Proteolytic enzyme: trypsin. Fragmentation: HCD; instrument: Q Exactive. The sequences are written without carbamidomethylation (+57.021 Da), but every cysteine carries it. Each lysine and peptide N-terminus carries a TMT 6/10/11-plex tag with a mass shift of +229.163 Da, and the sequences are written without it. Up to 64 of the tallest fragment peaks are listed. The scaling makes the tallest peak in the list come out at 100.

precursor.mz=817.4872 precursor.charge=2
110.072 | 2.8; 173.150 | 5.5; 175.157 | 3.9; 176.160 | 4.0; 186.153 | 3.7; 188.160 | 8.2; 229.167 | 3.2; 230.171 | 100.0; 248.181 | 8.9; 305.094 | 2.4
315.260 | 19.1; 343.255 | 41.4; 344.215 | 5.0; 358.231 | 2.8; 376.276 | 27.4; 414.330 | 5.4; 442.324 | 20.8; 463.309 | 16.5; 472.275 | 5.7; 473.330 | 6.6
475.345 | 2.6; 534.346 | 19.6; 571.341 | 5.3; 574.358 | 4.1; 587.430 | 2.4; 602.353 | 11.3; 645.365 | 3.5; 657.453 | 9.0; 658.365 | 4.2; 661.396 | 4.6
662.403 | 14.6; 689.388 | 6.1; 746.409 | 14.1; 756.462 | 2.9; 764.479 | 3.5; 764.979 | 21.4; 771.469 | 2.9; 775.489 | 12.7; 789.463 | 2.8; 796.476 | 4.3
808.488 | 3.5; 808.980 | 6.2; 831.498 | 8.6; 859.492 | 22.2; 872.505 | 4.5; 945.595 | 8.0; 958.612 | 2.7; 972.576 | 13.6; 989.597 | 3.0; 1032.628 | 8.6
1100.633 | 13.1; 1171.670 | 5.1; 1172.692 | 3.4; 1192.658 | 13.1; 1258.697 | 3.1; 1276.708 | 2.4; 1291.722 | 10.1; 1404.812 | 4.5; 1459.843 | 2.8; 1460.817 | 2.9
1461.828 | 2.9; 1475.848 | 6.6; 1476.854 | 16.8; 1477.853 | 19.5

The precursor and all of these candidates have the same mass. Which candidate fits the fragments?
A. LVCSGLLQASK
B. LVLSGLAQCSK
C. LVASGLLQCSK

The answer is A.

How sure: 99%
Labelled peaks:
whole tag	230.17
internal CSG	305.09
a1	315.26
b1	343.26
y1	376.28
a2	414.33
b2	442.32
y2	463.31
y3	534.35
a3	574.36
b3	602.35
a4	661.40
y4	662.40
b4	689.39
b5	746.41
y5	775.49
precursor-18^2+	808.49
precursor-17^2+	808.98
a6	831.50
b6	859.49
y7	945.60
b7	972.58
y8	1032.63
b8	1100.63
b9	1171.67
y9	1192.66
b10	1258.70
y10	1291.72